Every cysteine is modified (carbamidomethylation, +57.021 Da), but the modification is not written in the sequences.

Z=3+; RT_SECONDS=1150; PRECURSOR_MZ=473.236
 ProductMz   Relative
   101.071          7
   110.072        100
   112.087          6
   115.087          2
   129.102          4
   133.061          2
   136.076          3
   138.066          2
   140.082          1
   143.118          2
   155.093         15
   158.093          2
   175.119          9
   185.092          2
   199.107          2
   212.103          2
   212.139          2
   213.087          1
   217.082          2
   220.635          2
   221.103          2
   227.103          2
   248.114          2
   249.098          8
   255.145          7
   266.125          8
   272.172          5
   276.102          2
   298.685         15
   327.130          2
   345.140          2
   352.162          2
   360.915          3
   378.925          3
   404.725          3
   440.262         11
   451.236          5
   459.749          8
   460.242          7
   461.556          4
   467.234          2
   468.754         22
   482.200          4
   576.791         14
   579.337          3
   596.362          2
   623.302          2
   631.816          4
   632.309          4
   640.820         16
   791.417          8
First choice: HQTDQPDRPAPR
Conf.: 0.99
Modified residues: none
Molecular formula: C58H92N22O20
Explained intensity: 82%
Bonds covered: 8 of 11
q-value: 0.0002
Taxon: Synechococcus elongatus
Observed mass: 1416.686 Da
Ion assignments:
- 101.071: Q immonium
- 110.072: H immonium
- 112.087: R-NH3 immonium
- 158.093: y1-NH3
- 175.119: y1
- 185.092: internal PD-CO
- 213.087: internal PD
- 217.082: internal TD
- 220.635: y4²⁺
- 248.114: b2-H2O
- 249.098: b2-NH3
- 255.145: y2-NH3
- 266.125: b2
- 272.172: y2
- 298.685: y5²⁺
- 327.130: internal QTD-H2O
- 345.140: internal QTD
- 404.725: y7²⁺
- 440.262: y4
- 459.749: y8-H2O²⁺
- 460.242: y8-NH3²⁺
- 467.234: precursor-H2O³⁺
- 468.754: y8²⁺
- 482.200: b4
- 576.791: y10²⁺
- 579.337: y5-NH3
- 596.362: y5
- 631.816: y11-H2O²⁺
- 632.309: y11-NH3²⁺
- 640.820: y11²⁺
- 791.417: y7-NH3

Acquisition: Derived from Synechococcus elongatus PCC 7942 = FACHB-805. Conditions of this sample: strain: PCC 7942; material: isolated thylakoid membranes; genotype: wild type; medium: BG11; treatment: growth light (40 µmol photons m-2 s-1); time: 14 days. Proteins were digested with trypsin. Mass spectrometer: Q Exactive.